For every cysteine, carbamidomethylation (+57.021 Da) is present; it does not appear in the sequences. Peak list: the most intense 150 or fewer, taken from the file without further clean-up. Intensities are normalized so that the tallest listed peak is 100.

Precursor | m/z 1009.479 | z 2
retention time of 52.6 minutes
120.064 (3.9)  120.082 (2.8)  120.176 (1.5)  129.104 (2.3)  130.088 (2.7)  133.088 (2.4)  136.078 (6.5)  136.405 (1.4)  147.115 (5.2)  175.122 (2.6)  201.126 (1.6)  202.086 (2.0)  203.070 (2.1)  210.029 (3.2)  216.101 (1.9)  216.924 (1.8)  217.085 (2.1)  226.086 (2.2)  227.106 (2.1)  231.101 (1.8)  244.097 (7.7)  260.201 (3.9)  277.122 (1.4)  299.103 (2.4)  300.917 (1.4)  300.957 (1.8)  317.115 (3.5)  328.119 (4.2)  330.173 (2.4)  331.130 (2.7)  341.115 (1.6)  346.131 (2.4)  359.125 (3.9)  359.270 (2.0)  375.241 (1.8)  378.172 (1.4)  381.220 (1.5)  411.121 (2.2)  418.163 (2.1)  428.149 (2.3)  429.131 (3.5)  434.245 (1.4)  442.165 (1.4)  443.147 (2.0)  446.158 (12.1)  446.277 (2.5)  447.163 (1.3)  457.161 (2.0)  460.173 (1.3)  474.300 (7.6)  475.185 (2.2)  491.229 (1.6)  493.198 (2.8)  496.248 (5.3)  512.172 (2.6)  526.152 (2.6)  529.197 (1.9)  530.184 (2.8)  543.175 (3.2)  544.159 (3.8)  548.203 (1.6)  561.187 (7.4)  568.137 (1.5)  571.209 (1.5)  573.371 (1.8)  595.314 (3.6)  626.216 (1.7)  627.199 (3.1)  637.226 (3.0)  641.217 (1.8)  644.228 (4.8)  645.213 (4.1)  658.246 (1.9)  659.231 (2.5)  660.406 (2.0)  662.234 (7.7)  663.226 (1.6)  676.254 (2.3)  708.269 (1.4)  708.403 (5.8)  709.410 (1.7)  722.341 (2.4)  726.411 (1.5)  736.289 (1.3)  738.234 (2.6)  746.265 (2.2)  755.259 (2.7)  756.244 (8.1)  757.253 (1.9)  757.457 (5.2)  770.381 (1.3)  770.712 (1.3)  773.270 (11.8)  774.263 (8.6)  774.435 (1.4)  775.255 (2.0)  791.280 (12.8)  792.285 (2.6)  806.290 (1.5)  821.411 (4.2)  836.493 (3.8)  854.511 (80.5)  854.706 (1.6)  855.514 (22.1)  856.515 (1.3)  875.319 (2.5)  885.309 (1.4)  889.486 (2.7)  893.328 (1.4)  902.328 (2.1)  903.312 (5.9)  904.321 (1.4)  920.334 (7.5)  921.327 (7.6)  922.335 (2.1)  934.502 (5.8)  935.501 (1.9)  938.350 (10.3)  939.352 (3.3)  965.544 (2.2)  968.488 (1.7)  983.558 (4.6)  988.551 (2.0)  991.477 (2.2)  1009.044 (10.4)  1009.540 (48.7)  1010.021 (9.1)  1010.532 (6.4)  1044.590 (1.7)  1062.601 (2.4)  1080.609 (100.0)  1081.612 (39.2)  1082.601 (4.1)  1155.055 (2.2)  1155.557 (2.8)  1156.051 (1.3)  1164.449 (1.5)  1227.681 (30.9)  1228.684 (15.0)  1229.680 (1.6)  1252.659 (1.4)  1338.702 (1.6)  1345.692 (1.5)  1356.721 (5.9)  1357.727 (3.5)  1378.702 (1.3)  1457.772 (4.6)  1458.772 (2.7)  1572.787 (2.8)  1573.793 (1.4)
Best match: DSNEDTEFPEPPSVDVIK
How sure: 99%
Not ruled out: none in contention
Modifications: none; Formula: C87H132N20O35; Intensity explained: 67%; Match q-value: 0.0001; Precursor neutral mass: 2016.943 Da
Fragment annotation: 120.082 is imm(F); 129.104 is y1-H2O; 130.088 is y1-NH3; 147.115 is y1; 202.086 is int(SN); 203.070 is b2; 216.101 is int(NE-CO); 217.085 is int(DT); 226.086 is int(NE-H2O); 227.106 is int(PE); 231.101 is int(TE); 244.097 is int(NE); 260.201 is y2; 277.122 is int(EF); 299.103 is b3-H2O; 317.115 is b3; 328.119 is int(EDT-H2O); 331.130 is int(SNE); 341.115 is int(NED-H2O); 346.131 is int(EDT); 359.125 is int(NED); 359.270 is y3; 378.172 is int(TEF); 381.220 is int(PPSV); 418.163 is a4; 428.149 is b4-H2O; 429.131 is b4-NH3; 446.158 is b4; 447.163 is b4 isotope; 460.173 is int(NEDT); 474.300 is y4; 493.198 is int(DTEF); 496.248 is int(PPSVD); 543.175 is b5-H2O; 544.159 is b5-NH3; 561.187 is b5; 573.371 is y5; 595.314 is int(PPSVDV); 644.228 is b6-H2O; 645.213 is b6-NH3; 660.406 is y6; 662.234 is b6; 757.457 is y7; 773.270 is b7-H2O; 791.280 is b7; 792.285 is b7 isotope; 836.493 is y8-H2O; 854.511 is y8; 855.514 is y8 isotope; 856.515 is y8 2nd isotope; 920.334 is b8-H2O; 921.327 is b8-NH3; 922.335 is b8-NH3 isotope; 938.350 is b8; 939.352 is b8 isotope; 965.544 is y9-H2O; 983.558 is y9; 1062.601 is y10-H2O; 1080.609 is y10; 1081.612 is y10 isotope; 1164.449 is b10; 1227.681 is y11; 1228.684 is y11 isotope; 1229.680 is y11 2nd isotope; 1338.702 is y12-H2O; 1356.721 is y12; 1357.727 is y12 isotope; 1457.772 is y13; 1458.772 is y13 isotope

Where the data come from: Conditions of this sample: material: bacterial cells; medium: meat simulation medium; time: exponential growth phase. Protease: trypsin. Fragmentation by HCD; spectra measured on Q Exactive HF-X.